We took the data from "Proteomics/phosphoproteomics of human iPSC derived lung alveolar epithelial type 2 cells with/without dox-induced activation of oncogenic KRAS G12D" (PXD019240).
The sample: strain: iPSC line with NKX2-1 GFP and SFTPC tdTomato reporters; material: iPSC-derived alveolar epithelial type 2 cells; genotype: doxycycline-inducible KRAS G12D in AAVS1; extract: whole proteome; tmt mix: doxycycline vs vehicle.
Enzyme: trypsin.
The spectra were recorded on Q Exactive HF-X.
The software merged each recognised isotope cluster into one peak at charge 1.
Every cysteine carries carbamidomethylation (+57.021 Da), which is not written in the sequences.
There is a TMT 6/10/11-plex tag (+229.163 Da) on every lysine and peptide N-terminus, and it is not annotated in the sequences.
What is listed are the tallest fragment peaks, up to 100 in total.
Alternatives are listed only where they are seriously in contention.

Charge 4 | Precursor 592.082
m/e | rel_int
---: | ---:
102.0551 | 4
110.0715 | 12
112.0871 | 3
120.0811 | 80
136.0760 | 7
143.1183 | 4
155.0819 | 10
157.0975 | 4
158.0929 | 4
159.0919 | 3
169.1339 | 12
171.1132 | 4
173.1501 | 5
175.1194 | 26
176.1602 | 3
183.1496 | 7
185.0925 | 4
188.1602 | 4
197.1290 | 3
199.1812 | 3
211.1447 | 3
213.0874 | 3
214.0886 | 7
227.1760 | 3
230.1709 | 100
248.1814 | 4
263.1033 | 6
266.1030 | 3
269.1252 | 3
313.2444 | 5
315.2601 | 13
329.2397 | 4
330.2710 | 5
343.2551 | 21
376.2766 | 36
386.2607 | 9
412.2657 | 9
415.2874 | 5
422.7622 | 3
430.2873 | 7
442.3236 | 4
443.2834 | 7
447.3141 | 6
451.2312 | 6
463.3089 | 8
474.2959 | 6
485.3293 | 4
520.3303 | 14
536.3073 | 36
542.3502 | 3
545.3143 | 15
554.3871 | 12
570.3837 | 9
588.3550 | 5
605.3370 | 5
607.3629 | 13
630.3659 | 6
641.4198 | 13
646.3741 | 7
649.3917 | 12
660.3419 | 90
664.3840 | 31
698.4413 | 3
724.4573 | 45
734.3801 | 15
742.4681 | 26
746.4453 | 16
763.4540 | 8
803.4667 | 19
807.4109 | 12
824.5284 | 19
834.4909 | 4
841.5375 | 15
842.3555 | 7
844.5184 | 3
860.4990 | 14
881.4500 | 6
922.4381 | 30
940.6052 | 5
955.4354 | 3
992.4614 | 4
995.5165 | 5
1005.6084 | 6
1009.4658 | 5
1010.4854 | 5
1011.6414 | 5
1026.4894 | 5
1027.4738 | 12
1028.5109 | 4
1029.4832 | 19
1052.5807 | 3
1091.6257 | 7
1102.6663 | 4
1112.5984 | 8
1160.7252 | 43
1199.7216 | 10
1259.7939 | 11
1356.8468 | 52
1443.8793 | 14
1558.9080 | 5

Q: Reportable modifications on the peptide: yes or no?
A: No modification to report.

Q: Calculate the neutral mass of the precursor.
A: The m/z less the proton mass (1.00728), all multiplied by 4, is 2364.299 Da.

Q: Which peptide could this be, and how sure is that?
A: LSDDFDSPVKGPLCK
Match confidence: near certain, 99%

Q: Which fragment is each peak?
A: Imm-F 120.0811 | int(GP) 155.0819 | int(SP-CO) 157.0975 | int(PV-CO) 169.1339 | int(PL-CO) 183.1496 | int(SP) 185.0925 | int(PV) 197.1290 | int(PL) 211.1447 | tag ion 230.1709 | int(DF) 263.1033 | a1 315.2601 | b1 343.2551 | y1 376.2766 | int(KG) 415.2874 | b2 430.2873 | y2 536.3073 | b3 545.3143 | int(PVK) 554.3871 | int(SPVK) 641.4198 | y3 649.3917 | b4 660.3419 | y4 746.4453 | y5 803.4667 | b5 807.4109 | b6 922.4381 | b14^2 995.5165 | b7 1009.4658 | y6 1160.7252 | y7 1259.7939 | y8 1356.8468 | y9 1443.8793 | y10 1558.9080

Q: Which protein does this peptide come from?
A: Remodeling and spacing factor 1 (RSF1, Q96T23), residues 391 to 405.

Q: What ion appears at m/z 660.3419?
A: The m/z 660.3419 peak is b4, meaning the first 4 residues (LSDD), charge 1+.

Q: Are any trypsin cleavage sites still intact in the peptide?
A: 1, C-terminal to K10.